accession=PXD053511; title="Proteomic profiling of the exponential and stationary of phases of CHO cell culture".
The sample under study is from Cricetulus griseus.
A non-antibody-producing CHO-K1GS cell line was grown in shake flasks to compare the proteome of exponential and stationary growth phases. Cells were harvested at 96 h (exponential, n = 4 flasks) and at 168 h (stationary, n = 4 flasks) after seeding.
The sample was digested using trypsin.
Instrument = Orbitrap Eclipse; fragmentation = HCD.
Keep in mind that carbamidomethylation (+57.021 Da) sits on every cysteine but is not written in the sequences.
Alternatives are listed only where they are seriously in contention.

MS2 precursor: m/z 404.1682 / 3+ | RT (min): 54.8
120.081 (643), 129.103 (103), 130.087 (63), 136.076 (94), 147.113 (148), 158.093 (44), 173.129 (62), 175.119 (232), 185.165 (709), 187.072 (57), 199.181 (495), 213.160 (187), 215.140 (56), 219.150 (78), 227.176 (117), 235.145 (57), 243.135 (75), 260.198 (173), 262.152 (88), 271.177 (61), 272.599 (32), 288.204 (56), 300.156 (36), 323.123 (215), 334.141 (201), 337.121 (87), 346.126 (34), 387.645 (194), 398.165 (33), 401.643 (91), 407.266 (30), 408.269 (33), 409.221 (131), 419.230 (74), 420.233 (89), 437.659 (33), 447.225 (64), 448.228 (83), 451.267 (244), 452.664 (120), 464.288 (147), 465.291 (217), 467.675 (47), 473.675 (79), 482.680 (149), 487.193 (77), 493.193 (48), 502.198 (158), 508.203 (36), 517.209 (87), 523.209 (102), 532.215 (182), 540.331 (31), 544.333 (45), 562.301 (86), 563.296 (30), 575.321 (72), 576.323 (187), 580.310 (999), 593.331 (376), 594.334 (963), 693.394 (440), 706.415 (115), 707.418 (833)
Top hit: FVMQEEFSR with a calcium ion in place of two protons (+37.947 Da) (unlocalised) (tentative, 60%)
Precursor neutral mass: 1209.483 Da
Peak identities: 120.081 F immonium, 158.093 y1-NH3, 175.119 y1, 219.150 a2, 262.152 y2, 398.165 prec-H2O³⁺, 409.221 y3, 473.675 y7-H2O²⁺, 482.680 y7²⁺, 523.209 y8-H2O²⁺, 532.215 y8²⁺